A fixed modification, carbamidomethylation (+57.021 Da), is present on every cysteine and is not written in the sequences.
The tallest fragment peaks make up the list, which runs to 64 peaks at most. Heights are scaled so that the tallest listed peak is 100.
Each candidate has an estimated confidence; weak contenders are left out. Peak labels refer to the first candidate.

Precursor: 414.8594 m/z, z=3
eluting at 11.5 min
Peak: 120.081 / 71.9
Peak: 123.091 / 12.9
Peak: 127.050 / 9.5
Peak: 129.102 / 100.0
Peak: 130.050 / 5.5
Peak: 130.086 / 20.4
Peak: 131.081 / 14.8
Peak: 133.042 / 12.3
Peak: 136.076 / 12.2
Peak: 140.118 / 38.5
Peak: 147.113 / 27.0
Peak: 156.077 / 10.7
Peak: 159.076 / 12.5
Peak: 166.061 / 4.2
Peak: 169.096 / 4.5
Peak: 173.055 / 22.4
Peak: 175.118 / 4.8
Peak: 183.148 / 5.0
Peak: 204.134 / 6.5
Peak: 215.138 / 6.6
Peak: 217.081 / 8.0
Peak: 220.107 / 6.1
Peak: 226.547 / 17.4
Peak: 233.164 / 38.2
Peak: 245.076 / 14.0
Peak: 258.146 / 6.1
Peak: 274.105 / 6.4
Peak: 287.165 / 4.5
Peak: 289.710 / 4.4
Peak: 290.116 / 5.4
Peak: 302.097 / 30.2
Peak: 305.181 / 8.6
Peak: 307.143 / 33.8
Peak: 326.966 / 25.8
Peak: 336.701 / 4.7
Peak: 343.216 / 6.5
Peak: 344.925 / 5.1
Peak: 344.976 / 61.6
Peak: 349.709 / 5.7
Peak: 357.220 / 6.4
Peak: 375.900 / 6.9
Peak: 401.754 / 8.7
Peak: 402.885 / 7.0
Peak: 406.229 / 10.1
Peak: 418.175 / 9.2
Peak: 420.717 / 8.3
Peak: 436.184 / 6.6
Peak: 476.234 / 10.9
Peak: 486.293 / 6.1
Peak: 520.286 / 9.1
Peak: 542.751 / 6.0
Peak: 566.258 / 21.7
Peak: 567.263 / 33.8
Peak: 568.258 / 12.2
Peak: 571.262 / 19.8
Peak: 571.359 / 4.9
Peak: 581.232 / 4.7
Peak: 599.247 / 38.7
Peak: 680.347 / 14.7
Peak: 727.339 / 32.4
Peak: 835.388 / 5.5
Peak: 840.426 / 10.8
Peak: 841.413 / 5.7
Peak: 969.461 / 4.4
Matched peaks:
y_1: 147.113
y_2^2+: 131.081
y_7: 840.426
y_7^2+: 420.717
y_8: 969.461
b_2: 173.055
b_3: 274.105
y_1-H2O: 129.102
y_1-NH3: 130.086
y_8-H2O^2+: 476.234
imm(F): 120.081
First choice: DGTEFSFPTNK
Assignment confidence: 0.65
Not ruled out: TGACKYGPTCK (confidence 0.15); anything else (confidence 0.20)
More than one sequence is compatible with the scan.

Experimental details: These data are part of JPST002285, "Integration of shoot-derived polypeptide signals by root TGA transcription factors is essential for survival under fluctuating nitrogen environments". Sample origin: Arabidopsis thaliana. The digestion used trypsin. Instrument and fragmentation method: Orbitrap Exploris 480, HCD.